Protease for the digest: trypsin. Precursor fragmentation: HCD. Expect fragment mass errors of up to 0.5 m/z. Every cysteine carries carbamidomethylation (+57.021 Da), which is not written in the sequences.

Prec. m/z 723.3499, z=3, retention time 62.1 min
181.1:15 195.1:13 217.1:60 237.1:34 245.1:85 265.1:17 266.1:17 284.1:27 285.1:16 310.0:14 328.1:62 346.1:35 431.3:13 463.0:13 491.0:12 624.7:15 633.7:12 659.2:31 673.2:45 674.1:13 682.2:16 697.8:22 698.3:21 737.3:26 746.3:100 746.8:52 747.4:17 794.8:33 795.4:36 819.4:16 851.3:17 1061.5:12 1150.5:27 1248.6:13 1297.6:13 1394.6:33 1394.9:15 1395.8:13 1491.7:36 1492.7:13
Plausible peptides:
* DETYAPPPFSEDKFIFHK | very high, 99%
Mods: none | Elemental formula: C103H142N22O30 | Matched intensity: 64% | Bond coverage: 10 of 17 | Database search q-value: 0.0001 | Neutral mass: 2167.028 Da | Order not fixed by the main ion series: D1-E2, Y4-A5, S10-D12, K13-I15, H17-K18
Fragment ions:
746.3  y12++
245.1  b2
328.1  b3-H2O
217.1  a2
673.2  y5-H2O
795.4  y13++
1491.7  y12
346.1  b3
1394.6  y11
659.2  b6-H2O
1150.5  y9
284.1  y2
737.3  y12-H2O++
697.8  y11++
819.4  y6
674.1  y5-H2O isotope
431.3  y3
1297.6  y10
1492.7  y12 isotope